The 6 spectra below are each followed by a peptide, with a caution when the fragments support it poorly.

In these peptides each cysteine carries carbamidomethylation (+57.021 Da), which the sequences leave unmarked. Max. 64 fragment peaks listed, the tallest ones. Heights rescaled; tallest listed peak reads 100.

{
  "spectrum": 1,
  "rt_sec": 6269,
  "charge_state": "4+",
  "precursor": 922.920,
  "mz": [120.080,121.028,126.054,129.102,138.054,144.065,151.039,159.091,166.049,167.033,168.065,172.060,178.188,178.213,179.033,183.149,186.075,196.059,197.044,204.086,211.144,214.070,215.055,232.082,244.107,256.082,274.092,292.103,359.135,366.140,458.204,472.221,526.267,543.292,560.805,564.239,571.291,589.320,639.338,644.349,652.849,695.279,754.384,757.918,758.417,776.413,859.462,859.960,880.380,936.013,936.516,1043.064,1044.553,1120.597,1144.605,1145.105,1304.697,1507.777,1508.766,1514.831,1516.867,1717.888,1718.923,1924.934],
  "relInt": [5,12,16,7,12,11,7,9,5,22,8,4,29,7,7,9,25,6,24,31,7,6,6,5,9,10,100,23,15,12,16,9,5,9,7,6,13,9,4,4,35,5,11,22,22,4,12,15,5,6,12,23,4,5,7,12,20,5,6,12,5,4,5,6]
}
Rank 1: no peptide assigned
Precursor neutral mass: 3687.651 Da

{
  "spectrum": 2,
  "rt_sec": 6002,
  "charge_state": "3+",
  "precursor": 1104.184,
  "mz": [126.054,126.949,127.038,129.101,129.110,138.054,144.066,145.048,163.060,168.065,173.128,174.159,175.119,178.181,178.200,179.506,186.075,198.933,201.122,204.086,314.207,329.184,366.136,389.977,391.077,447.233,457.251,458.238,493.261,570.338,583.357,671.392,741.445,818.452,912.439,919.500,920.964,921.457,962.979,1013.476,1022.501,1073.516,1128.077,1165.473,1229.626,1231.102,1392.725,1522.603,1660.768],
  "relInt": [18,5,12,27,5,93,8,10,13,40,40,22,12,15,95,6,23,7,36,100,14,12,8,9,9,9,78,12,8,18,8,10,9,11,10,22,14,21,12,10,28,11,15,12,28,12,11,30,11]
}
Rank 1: TVLTPATNHMGN[+1054.3700]VTFTIPANR via the M+1 peak 90%
Molecular formula: C138H225N31O60S
Species: Homo sapiens
Precursor neutral mass: 3309.530 Da (M+1 peak)
Fragment matches:
ion	m/z
HexNAc fragment oxonium	138.05
HexNAc fragment oxonium	144.07
HexNAc-2H2O oxonium	168.07
a2	173.13
y1	175.12
HexNAc-H2O oxonium	186.08
b2	201.12
HexNAc oxonium	204.09
b3	314.21
HexHexNAc oxonium	366.14
y4	457.25
y5	570.34
y6	671.39
y7	818.45
y17-NH3^2	912.44
y8	919.50
y17^2	920.96
y18-NH3^2	962.98
Y0^2	1128.08
Y1^2	1229.63

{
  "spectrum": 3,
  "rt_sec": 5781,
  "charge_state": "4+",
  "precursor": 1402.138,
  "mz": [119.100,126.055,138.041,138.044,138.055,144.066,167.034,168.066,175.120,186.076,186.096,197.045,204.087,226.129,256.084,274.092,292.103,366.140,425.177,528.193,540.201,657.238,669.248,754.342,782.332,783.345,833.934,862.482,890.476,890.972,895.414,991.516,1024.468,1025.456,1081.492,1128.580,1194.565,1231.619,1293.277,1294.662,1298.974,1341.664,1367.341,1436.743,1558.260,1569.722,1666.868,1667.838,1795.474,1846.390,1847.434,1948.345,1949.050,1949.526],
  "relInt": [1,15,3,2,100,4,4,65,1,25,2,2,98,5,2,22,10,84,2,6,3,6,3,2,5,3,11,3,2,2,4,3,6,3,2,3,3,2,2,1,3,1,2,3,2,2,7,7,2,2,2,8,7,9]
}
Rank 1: ADTHDEILEGLNFN[+1913.6770]LTEIPEAQIHEGFQELLR 90%
Molecular formula: C236H370N48O108
Species: Homo sapiens
Precursor neutral mass: 5604.523 Da
Fragment matches:
ion	m/z
HexNAc fragment oxonium	138.06
HexNAc fragment oxonium	144.07
HexNAc-2H2O oxonium	168.07
y1	175.12
HexNAc-H2O oxonium	186.08
HexNAc oxonium	204.09
NeuAc-H2O oxonium	274.09
NeuAc oxonium	292.10
HexHexNAc oxonium	366.14
b4	425.18
Hex2HexNAc oxonium	528.19
b5	540.20
HexHexNAcNeuAc oxonium	657.24
b6	669.25
a7	754.34
b7	782.33
y14^2	833.93
y7	862.48
y15^2	890.48
y15^2+i	890.97
b8	895.41
y8	991.52
b9	1024.47
b10	1081.49
y9	1128.58
b11	1194.57
Y1^3	1298.97
b14	1569.72
y14	1666.87
Y0^2	1846.39

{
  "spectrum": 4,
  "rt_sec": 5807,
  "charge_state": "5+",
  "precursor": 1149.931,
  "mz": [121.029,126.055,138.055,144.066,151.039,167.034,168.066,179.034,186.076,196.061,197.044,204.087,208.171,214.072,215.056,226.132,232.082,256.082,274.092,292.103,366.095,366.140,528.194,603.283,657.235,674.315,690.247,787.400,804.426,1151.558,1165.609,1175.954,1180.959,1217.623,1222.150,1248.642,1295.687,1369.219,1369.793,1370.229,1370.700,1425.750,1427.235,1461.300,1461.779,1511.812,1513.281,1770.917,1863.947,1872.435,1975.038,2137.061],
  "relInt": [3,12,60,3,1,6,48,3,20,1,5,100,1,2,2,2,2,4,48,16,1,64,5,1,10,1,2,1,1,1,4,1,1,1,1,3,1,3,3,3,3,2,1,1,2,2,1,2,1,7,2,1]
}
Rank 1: YLGN[+2204.7724]ATAIFFLPDEGKLQHLENELTHDIITK 90%
Molecular formula: C246H386N46O110
Species: Homo sapiens
Precursor neutral mass: 5744.619 Da
Fragment matches:
ion	m/z
HexNAc fragment oxonium	138.06
HexNAc fragment oxonium	144.07
HexNAc-2H2O oxonium	168.07
HexNAc-H2O oxonium	186.08
HexNAc oxonium	204.09
NeuAc-H2O oxonium	274.09
NeuAc oxonium	292.10
HexHexNAc oxonium	366.14
Hex2HexNAc oxonium	528.19
b6-NH3	603.28
HexHexNAcNeuAc oxonium	657.24
b7-NH3	674.32
b8-NH3	787.40
b8	804.43
y20^2	1165.61
Y0^3	1180.96
y21^2	1222.15
Y1^3	1248.64
y22^2	1295.69
y23^2	1369.22
y12	1425.75
y25^2	1461.30
y26^2	1511.81
Y0^2	1770.92

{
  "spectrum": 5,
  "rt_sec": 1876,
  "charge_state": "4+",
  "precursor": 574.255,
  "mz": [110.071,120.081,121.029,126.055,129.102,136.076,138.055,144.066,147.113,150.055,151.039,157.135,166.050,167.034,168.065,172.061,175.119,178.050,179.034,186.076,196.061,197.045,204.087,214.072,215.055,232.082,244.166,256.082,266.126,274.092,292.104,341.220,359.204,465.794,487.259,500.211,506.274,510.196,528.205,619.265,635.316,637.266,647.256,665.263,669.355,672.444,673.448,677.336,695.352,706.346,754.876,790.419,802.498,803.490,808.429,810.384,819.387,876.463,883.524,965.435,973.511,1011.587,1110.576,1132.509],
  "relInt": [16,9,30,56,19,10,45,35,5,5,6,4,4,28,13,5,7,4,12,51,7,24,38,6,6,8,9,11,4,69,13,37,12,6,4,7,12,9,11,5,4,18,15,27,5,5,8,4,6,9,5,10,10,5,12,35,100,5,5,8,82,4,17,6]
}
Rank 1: ESSSHHPGIAEFPSR plus O-linked sugar of composition HexNAc1Hex1NeuAc1 (+656.228 Da), site not determined 90%
Precursor neutral mass: 2292.991 Da
Fragment matches:
ion	m/z
H immonium	110.07
F immonium	120.08
HexNAc fragment oxonium	138.06
HexNAc fragment oxonium	144.07
HexNAc-2H2O oxonium	168.07
y1	175.12
HexNAc-H2O oxonium	186.08
HexNAc oxonium	204.09
NeuAc-H2O oxonium	274.09
NeuAc oxonium	292.10
y3	359.20
y9^2	487.26
a5	500.21
y4	506.27
b5-H2O	510.20
b5	528.21
y5	635.32
a6	637.27
b6-H2O	647.26
b6	665.26
y6	706.35
y14^2	754.88
Y0^2	819.39
y8	876.46
y9	973.51
y10	1110.58
b11	1132.51

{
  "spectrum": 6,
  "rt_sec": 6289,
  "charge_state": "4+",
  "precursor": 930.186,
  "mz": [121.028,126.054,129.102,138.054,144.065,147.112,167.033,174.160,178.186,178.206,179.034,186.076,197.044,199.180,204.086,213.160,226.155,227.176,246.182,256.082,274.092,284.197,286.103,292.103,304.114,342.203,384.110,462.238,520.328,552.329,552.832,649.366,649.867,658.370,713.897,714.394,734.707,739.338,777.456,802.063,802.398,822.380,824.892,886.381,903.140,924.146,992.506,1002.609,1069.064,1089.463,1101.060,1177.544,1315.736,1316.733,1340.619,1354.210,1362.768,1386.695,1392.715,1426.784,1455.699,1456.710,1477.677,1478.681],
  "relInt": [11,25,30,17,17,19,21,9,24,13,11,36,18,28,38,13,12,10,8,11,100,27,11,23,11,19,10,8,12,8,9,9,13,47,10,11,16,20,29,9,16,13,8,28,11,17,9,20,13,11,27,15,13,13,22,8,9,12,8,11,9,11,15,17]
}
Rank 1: unassigned
Precursor neutral mass: 3716.715 Da

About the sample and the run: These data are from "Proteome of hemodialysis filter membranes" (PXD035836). Taxon: Homo sapiens. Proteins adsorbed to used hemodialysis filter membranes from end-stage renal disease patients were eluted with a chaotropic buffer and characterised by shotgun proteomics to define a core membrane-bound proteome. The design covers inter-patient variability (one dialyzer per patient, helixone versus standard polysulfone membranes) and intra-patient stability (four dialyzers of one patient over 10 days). The protease here was trypsin. The fragmentation method was HCD.